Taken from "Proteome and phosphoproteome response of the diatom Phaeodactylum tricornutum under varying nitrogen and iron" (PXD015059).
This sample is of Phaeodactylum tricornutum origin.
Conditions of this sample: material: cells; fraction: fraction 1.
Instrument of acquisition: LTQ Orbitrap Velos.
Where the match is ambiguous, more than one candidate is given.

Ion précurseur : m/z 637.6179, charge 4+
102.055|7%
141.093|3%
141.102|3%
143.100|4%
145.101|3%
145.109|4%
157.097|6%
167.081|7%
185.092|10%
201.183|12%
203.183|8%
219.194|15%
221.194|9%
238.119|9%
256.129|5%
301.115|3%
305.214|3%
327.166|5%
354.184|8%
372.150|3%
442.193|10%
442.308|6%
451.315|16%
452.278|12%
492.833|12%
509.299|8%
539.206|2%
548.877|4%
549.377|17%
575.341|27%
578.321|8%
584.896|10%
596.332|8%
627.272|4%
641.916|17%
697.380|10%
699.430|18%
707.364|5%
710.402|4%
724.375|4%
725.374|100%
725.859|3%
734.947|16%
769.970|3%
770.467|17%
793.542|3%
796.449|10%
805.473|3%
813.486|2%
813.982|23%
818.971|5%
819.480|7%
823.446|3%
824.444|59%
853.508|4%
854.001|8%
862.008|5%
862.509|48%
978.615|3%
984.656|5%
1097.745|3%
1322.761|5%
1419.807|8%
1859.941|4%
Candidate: (+304.21)-FGSEVPSAADNALTK(+304.21)K(+304.21) 0.99
PTMs: an iTRAQ 8-plex tag on the N-terminus, an iTRAQ 8-plex tag on K15 and an iTRAQ 8-plex tag on K16; Chemical formula: C92[13C]21H187N28[15N]3O34; Theoretical neutral mass: 2546.4472 Da; Error: -1.9 ppm; Intensity explained: 79%; Bond coverage: 15 of 15; Measured neutral mass: 2546.442 Da; Order taken from the database: none
Peak identities: 102.06 (E immonium), 157.10 (PS-CO internal), 167.08 (PS-H2O internal), 185.09 (PS internal), 238.12 (PSA-H2O internal), 256.13 (PSA internal), 301.12 (ADN internal), 305.21 (whole tag), 327.17 (PSAA internal), 372.15 (AADN internal), 442.19 (PSAAD internal), 442.31 (y2++), 451.32 (y1), 452.28 (b1), 492.83 (y3++), 509.30 (b2), 549.38 (y4++), 575.34 (y11+++), 578.32 (b3-H2O), 584.90 (y5++), 596.33 (b3), 641.92 (y6++), 697.38 (a4), 699.43 (y7++), 707.36 (b4-H2O), 725.37 (b4), 734.95 (y8++), 770.47 (y9++), 796.45 (a5), 805.47 (y10-NH3++), 813.98 (y10++), 824.44 (b5), 853.51 (y11-H2O++), 854.00 (y11-NH3++), 862.51 (y11++), 984.66 (y3), 1097.75 (y4)